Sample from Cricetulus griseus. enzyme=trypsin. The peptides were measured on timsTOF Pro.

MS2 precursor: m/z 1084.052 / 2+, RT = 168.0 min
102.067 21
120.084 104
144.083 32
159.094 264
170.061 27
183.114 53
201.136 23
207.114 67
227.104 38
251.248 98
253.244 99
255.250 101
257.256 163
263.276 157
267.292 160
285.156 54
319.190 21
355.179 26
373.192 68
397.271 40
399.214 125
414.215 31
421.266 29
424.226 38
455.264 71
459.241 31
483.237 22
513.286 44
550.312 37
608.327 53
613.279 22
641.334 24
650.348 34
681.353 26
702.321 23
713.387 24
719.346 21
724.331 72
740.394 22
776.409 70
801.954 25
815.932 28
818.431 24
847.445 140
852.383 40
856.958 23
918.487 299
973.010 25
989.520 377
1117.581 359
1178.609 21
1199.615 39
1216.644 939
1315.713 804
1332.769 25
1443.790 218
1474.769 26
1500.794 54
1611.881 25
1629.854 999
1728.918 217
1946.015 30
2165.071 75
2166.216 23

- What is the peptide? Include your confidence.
  [TMTpro]-GSTPEAAAQVVQWVSFAD, probability 99%

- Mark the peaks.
  159.09 W immonium | 227.10 int PE | 414.22 int VQW | 421.27 a_2 | 550.31 b_3 | 724.33 y_6 | 776.41 b_5 | 847.45 b_6 | 852.38 y_7 | 918.49 b_7 | 989.52 b_8 | 1117.58 b_9 | 1199.62 b_10-NH3 | 1216.64 b_10 | 1315.71 b_11 | 1629.85 b_13 | 1728.92 b_14 | 1946.02 b_16-NH3

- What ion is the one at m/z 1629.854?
  It is b_13 at m/z 1629.854: the first 13 residues (GSTPEAAAQVVQW), charge 1+.

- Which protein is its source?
  Elongation factor 1-gamma (H671_2g6225, A0A061IDP4), residues 310 to 327 (not unique: other genes encoding it, 4).

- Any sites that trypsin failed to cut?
  None were missed.

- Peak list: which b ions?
  b3, b5, b6, b7, b8, b9, b10, b11, b13 and b14.